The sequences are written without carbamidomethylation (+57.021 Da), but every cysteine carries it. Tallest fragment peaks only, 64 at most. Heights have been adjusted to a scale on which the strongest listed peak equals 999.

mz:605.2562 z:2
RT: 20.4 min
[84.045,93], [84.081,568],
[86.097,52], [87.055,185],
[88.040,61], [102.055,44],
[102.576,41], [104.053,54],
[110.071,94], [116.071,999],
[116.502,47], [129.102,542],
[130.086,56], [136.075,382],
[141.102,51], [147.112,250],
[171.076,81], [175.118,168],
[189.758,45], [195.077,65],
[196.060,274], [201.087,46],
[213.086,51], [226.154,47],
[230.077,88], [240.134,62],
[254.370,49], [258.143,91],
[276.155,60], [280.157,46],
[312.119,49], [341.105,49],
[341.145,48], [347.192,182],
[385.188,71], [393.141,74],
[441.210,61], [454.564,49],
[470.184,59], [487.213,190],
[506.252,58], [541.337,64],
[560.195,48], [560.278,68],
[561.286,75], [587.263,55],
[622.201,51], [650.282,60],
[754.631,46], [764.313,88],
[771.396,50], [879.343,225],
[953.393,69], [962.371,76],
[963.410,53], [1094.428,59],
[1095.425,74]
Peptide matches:
1) KENDYNDTNP - near certain, 99%
PTMs: none
Formula: C49H72N14O22
Theoretical neutral mass: 1208.4946 Da
Mass error: +2.7 ppm
Intensity explained: 51%
Bonds covered: 6 of 9
Protein match: Innexin (inx, A0A8S3PTP2)
Protein's organism: Mytilus edulis
Neutral mass: 1208.498 Da
Order not fixed by the main ion series: K1-E2, N3-D4, T8-N9
Assigned peaks: 116.071 y1; 258.143 b2; 487.213 b4; 650.282 b5; 764.313 b6; 879.343 b7; 1094.428 b9; 213.086 y2-NH3; 240.134 b2-H2O; 470.184 b4-NH3; 962.371 b8-H2O; 393.141 internal NDY; 84.045 immonium E-H2O; 84.081 immonium K-NH3; 87.055 immonium N; 88.040 immonium D; 102.055 immonium E; 136.075 immonium Y; 1095.425 b9 isotope

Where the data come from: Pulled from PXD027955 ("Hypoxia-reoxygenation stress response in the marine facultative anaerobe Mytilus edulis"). Biological source: Mytilus edulis. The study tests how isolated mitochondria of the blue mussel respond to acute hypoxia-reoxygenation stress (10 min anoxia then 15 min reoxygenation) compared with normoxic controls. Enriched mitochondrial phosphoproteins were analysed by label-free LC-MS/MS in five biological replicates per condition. Recorded for this sample: material: digestive gland mitochondria; extract: phosphoprotein enrichment; treatment: normoxic control. The proteins were cleaved with trypsin. Acquired on Q Exactive.